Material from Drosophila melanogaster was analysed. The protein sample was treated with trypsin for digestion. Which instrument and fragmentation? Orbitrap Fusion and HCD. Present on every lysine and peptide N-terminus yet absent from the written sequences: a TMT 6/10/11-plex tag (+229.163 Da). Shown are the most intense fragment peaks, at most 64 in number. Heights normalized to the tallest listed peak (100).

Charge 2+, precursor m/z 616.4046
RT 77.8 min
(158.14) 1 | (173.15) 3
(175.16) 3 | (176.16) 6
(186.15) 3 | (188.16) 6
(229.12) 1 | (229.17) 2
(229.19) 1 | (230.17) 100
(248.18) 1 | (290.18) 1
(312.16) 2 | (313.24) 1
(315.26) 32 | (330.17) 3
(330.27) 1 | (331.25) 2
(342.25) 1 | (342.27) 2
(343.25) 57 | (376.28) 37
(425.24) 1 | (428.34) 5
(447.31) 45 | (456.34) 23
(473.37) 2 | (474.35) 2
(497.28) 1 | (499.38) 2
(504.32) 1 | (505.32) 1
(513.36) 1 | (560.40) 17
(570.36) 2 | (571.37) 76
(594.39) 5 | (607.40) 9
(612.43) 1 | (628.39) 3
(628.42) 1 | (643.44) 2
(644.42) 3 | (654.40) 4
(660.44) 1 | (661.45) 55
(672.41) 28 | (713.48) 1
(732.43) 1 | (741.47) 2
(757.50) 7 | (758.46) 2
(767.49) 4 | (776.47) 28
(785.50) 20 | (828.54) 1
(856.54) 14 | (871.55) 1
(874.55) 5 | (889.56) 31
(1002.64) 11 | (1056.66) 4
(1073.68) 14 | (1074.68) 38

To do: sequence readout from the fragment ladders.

The precursor, m/z 616.4046 with charge state 2+, has neutral mass 1230.795 Da.

y series read C-terminus first; origin at water plus a proton (19.018):
y1 376.28: +357.26 = K(+229.16)
y2 447.31: +71.03 = A
y3 560.40: +113.09 = L/I
y5 776.47: +216.07 = a mass that would fit D + T, or E + S
y6 889.56: +113.09 = L/I
Step from the final y ion to the whole peptide (MH+): 342.24 = L/I with the terminal +229.16

Reading the b ions from the N-terminus, with a proton (1.007) as the start:
b1 343.25: +342.24 = L/I with the terminal +229.16
b2 456.34: +113.09 = L/I
b4 672.41: +216.07 = a mass that would fit D + T, or E + S
b5 785.50: +113.09 = L/I
b6 856.54: +71.04 = A
The last b ion falls 357.25 short of MH+ minus water, which corresponds to K(+229.16)

Putting the steps together: LL[gap 216.07]LAK. This is not a full sequence. I and L are not distinguished.

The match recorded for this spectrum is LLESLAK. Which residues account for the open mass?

Gap 216.07 -> ES (216.075)
The peptide's calculated mass is 1230.795 Da.

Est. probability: 85%
Fragment annotation: 376.28 [y1]; 447.31 [y2]; 560.40 [y3]; 776.47 [y5]; 889.56 [y6]; 343.25 [b1]; 456.34 [b2]; 672.41 [b4]; 785.50 [b5]; 856.54 [b6]; 758.46 [y5-H2O]; 871.55 [y6-H2O]; 654.40 [b4-H2O]; 767.49 [b5-H2O]; 315.26 [a1]; 428.34 [a2]; 644.42 [a4]; 757.50 [a5]; 828.54 [a6]; 607.40 [parent-H2O++]; 312.16 [LES-H2O internal]; 330.17 [LES internal]; 230.17 [whole tag]